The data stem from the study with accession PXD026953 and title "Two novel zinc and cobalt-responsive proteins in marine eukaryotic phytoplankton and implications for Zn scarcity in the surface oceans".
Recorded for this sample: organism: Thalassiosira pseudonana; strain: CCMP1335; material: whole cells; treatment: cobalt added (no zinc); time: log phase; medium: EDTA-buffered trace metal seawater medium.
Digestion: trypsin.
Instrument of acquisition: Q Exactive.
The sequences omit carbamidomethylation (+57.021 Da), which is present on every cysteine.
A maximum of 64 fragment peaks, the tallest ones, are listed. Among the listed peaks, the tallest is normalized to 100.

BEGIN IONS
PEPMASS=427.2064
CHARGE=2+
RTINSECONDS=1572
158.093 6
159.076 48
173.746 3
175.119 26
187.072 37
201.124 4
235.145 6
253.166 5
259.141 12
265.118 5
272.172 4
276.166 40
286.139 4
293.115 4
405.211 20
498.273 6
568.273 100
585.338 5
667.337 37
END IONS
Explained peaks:
175.119,y1
276.166,y2
405.211,y3
568.273,y4
667.337,y5
187.072,b2
286.139,b3
158.093,y1-NH3
259.141,y2-NH3
159.076,a2
265.118,int YE-CO
293.115,int YE
Peptide matches: {"DAVYETR": "99%"}
PTMs: none
Molecular formula: C36H56N10O14
Mass error: +0.6 ppm
Intensity explained: 91%
Cleavages seen: 5 of 6
From protein: Spermidine synthase (THAPSDRAFT_21371, B8BUZ5)
Residues: 104-110
Neutral mass: 852.398 Da
Stretches of unproven order: D1-A2